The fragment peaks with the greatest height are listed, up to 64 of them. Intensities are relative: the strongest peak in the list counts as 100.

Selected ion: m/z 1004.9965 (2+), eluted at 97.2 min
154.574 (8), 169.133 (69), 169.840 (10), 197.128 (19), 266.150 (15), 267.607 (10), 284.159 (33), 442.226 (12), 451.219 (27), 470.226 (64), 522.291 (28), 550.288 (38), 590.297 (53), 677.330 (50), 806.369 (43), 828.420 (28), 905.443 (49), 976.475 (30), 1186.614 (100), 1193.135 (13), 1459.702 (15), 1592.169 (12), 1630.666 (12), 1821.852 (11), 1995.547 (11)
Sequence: [Gln->pyro-Glu]-QELPVSGEPLAVESPMTNK
Confidence: 99%
Elemental formula: C87H141N21O31S; Precursor neutral mass: 2007.978 Da; Residues the ladder does not order: Q1-L3, S6-E8, P9-L10, P15-K19
Matched peaks:
154.574 8 n/a
169.133 69 int. PV-28
169.840 10 n/a
197.128 19 int. PV
266.150 15 int. PVS-18
267.607 10 n/a
284.159 33 int. PVS
442.226 12 n/a
451.219 27 b4
470.226 64 int. PVSGE
522.291 28 a5
550.288 38 b5
590.297 53 y5
677.330 50 y6
806.369 43 y7
828.420 28 y16^2
905.443 49 y8
976.475 30 y9
1186.614 100 y11
1193.135 13 n/a
1459.702 15 y14
1592.169 12 n/a
1630.666 12 n/a
1821.852 11 n/a
1995.547 11 n/a

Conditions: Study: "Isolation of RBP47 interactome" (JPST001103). The sample was sourced from Arabidopsis thaliana. Leaf extracts immunoprecipitated with anti-GFP magnetic beads (µMACS), on-bead trypsin digestion, stage-tip desalting; nanoLC C18 (Waters BEH, 25 cm) on Orbitrap Eclipse, DDA HCD, label-free iBAQ quantification in MaxQuant. Conditions of this sample: material: leaf; extract: anti-GFP immunoprecipitate, on-bead tryptic digest. Protein cleavage by trypsin.